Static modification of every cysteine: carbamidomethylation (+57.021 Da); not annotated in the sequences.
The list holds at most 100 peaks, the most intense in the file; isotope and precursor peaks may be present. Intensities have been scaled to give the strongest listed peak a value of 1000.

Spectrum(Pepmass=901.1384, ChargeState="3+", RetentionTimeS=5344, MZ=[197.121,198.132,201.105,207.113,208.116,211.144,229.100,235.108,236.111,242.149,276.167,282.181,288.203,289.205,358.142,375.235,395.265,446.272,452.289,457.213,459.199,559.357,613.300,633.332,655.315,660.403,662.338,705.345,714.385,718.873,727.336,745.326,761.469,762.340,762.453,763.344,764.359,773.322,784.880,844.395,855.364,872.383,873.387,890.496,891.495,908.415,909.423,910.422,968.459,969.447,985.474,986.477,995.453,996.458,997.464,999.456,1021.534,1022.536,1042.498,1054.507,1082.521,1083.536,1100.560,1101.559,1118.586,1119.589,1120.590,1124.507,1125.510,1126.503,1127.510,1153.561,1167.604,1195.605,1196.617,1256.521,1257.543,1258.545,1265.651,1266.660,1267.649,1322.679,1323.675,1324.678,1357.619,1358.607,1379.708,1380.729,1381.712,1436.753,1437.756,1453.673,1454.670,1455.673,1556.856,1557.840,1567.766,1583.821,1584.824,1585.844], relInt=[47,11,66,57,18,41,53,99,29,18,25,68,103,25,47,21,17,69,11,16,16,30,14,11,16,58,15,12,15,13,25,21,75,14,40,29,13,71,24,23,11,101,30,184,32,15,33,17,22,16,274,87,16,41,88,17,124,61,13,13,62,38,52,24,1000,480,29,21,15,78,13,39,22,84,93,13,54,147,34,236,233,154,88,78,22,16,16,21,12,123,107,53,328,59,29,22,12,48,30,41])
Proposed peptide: ATENYGHVLPLALGFPMETTIAVTR - firm
Mods: none
Calculated monoisotopic mass: 2700.3945 Da
Precursor error: -0.4 ppm
Bonds covered: 15 of 24
Organism: Sordaria macrospora
Precursor neutral mass: 2700.393 Da
Peak assignments:
m/z 1118.59: y10
m/z 1119.59: y10 isotope
m/z 985.47: b9
m/z 890.50: y8
m/z 1322.68: y12
m/z 1021.53: y9
m/z 1436.75: b14
m/z 1437.76: b14 isotope
m/z 872.38: b8
m/z 1196.62: b11 isotope
m/z 1323.68: y12 isotope
m/z 986.48: b9 isotope
m/z 1195.61: b11
m/z 1324.68: y12 2nd isotope
m/z 773.32: b7
m/z 446.27: y4
m/z 282.18: int PLA
m/z 201.11: int PM-CO
m/z 1082.52: b10
m/z 1022.54: y9 isotope
m/z 660.40: y6
m/z 229.10: int PM
m/z 1583.82: b15
m/z 358.14: int PME
m/z 211.14: int LP
m/z 1265.65: y11
m/z 891.50: y8 isotope
m/z 873.39: b8 isotope
m/z 1584.82: b15 isotope
m/z 559.36: y5
m/z 1120.59: y10 2nd isotope
m/z 276.17: y2
m/z 844.40: a8
m/z 375.24: y3
m/z 745.33: a7
m/z 242.15: int ALG
m/z 395.27: int LPLA
m/z 718.87: b14^2
m/z 633.33: y11^2
m/z 452.29: int PLALG
m/z 855.36: b8-NH3

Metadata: Species sampled: Sordaria macrospora. Sample conditions: strain: R19027 (wild type); genotype: wild type; genome: PRJNA391581; material: mycelium; time: 7 days; medium: BMM liquid medium; method: trypsin digestion, pH 8. Cleavage enzyme: trypsin.